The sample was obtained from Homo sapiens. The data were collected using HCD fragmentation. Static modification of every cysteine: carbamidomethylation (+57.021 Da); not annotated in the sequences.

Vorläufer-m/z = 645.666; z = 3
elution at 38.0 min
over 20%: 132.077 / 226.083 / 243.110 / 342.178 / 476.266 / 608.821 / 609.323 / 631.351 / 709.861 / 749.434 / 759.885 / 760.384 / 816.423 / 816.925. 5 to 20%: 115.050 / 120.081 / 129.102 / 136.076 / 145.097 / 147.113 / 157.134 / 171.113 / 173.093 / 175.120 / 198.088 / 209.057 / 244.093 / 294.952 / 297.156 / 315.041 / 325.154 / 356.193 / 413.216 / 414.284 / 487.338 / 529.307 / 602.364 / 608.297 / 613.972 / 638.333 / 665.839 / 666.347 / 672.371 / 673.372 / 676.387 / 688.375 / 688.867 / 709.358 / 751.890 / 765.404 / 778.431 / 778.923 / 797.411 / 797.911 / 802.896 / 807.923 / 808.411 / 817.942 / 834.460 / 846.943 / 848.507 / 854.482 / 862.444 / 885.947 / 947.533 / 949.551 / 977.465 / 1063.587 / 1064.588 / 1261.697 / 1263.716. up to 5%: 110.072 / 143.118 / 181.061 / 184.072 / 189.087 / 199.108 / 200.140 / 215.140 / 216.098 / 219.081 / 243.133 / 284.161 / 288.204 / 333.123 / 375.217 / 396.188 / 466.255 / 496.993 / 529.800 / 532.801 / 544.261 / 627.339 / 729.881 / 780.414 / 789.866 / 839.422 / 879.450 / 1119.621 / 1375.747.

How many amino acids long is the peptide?
Residue count: 17.

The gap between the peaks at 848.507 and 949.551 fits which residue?
The gap equals 101.044 and corresponds to threonine (T), which has a residue mass of 101.048.

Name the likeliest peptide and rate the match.
1) NQVAM[Oxidation]NPTNTVFDAKRL 99%

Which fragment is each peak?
{"120.081": "imm F", "200.140": "y3-NH3++", "226.083": "b2-NH3+", "243.110": "b2+", "288.204": "y2+", "325.154": "b3-NH3+", "333.123": "int AM[Oxidation]N", "342.178": "b3+", "375.217": "y6++", "396.188": "b4-NH3+", "413.216": "b4+", "487.338": "y4+", "602.364": "y5+", "631.351": "y11++", "688.375": "y12++", "749.434": "y6+", "797.411": "y14++", "797.911": "y14++ isotope", "846.943": "y15++", "848.507": "y7+", "949.551": "y8+", "1063.587": "y9+", "1064.588": "y9+ isotope", "1261.697": "y11+", "1375.747": "y12+"}

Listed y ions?
y2, y4, y5, y6, y7, y8, y9, y11, y12, y14 and y15.